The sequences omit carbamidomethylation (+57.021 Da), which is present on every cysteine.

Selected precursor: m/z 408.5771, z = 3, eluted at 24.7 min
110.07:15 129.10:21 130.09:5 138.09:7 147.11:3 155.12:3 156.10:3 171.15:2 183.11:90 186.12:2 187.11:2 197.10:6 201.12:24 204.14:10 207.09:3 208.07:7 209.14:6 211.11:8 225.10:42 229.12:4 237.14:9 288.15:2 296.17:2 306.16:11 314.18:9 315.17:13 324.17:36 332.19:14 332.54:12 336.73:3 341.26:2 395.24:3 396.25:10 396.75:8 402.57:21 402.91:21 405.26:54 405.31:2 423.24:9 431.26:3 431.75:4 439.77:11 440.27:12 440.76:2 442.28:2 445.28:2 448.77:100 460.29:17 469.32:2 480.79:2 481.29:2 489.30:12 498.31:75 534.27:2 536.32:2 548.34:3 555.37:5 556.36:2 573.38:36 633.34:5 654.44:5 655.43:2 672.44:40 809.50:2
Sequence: EVVSHVIKQGK
Confidence in the match: high, 99%
Formula: C54H94N16O16; Calculated monoisotopic mass: 1222.7034 Da; Matched intensity: 79%; Bond coverage: 9 of 10; Source protein: 4-hydroxyphenylpyruvate dioxygenase (HPD, P32754); Protein positions: 56-66
Identified fragments: 147.11: y1; 204.14: y2; 332.19: y3; 460.29: y4; 573.38: y5; 672.44: y6; 336.73: y6 2+; 809.50: y7; 405.26: y7 2+; 448.77: y8 2+; 498.31: y9 2+; 332.54: y9 3+; 229.12: b2; 129.10: y1-H2O; 130.09: y1-NH3; 186.12: y2-H2O; 187.11: y2-NH3; 314.18: y3-H2O; 315.17: y3-NH3; 442.28: y4-H2O; 396.75: y7-NH3 2+; 439.77: y8-H2O 2+; 489.30: y9-H2O 2+; 211.11: b2-H2O; 534.27: b5-H2O; 633.34: b6-H2O; 201.12: a2; 402.57: parent-H2O 3+; 197.10: int(SH-CO); 207.09: int(SH-H2O); 209.14: int(HV-CO); 225.10: int(SH); 237.14: int(HV); 306.16: int(VSH-H2O); 324.17: int(VSH); 341.26: int(VIK); 423.24: int(VVSH); 469.32: int(VIKQ); 110.07: H immonium; 402.91: parent-H2O 3+ isotope

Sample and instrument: In terms of species, the sample is from Homo sapiens. Proteins were proteolysed with trypsin. Fragmentation by HCD.